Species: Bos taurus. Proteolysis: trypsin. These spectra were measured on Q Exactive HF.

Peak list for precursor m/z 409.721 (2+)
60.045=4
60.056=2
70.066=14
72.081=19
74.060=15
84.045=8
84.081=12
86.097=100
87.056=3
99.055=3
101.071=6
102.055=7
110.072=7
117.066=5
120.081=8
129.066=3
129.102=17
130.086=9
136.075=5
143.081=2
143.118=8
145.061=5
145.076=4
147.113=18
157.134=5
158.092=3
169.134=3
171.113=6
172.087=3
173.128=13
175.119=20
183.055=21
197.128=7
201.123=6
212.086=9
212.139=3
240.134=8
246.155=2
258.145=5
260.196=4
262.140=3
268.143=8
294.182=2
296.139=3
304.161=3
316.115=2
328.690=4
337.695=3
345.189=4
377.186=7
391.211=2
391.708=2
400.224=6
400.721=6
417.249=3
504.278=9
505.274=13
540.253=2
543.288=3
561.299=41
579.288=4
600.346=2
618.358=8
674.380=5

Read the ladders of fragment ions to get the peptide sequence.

A neutral mass of 817.427 Da follows from the precursor at m/z 409.721 with charge 2+.

Series: y; read from: C-terminus; start: water plus a proton (19.018):
y1 175.119: +156.101 = R
y2 304.161: +129.042 = E
y3 417.249: +113.088 = L/I
y4 504.278: +87.029 = S
y5 561.299: +57.021 = G
y6 674.380: +113.081 = L/I
Step from the last y ion to MH+: 144.05 = a gap that fits G + S (order open)

For the b series, read from the N-terminus and start from a proton (1.007):
b2 145.061: +144.054 = a gap that fits G + S (order open)
b3 258.145: +113.084 = L/I

That gives {144.054}LGSLER; these steps do not settle the rest. Any L could be I.

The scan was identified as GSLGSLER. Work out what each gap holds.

The gap of 144.054 is GS, calculated 144.053.
Calculated mass 817.429 Da; observed 817.427 Da.

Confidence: 99%
Identified fragments: 60.045 imm. S; 84.045 imm. E-18; 86.097 imm. L/I; 102.055 imm. E; 117.066 a2; 143.118 int LG-28; 145.061 b2; 158.092 y1-17; 171.113 int LG; 173.128 int SL-28; 175.119 y1; 201.123 int SL; 240.134 b3-18; 258.145 b3; 304.161 y2; 328.690 y6-18^2; 337.695 y6^2; 400.721 p-18^2; 417.249 y3; 504.278 y4; 543.288 y5-18; 561.299 y5; 674.380 y6